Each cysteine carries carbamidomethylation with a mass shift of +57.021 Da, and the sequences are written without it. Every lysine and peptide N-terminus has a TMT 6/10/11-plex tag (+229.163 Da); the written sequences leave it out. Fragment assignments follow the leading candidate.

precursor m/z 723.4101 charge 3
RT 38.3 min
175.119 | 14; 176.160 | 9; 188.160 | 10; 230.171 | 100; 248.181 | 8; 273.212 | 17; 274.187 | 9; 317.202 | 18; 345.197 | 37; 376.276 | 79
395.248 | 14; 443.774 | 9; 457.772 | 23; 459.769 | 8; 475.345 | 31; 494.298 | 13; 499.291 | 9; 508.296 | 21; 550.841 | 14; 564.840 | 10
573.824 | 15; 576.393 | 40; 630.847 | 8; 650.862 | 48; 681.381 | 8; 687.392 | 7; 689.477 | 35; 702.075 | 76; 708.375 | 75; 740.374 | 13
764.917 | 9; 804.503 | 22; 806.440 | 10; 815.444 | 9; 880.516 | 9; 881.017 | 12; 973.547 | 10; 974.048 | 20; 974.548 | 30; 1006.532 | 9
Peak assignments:
y1: 376.28
y2: 475.35
y3: 576.39
y4: 689.48
y5: 804.50
b1: 345.20
b9^2: 740.37
a1: 317.20
precursor-CH4SO^3: 702.08
whole tag: 230.17
Call: DM(ox)KETLGDDITVK
How sure: very high
Chemical formula: C85[13C]12H165N18[15N]3O31S | Calculated mass: 2167.2015 Da | Precursor mass error: +3.2 ppm | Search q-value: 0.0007 | Organism: Mus musculus

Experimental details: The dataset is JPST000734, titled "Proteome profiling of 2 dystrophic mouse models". This sample is of Mus musculus origin. The sample was digested using trypsin. Acquisition: HCD on Q Exactive.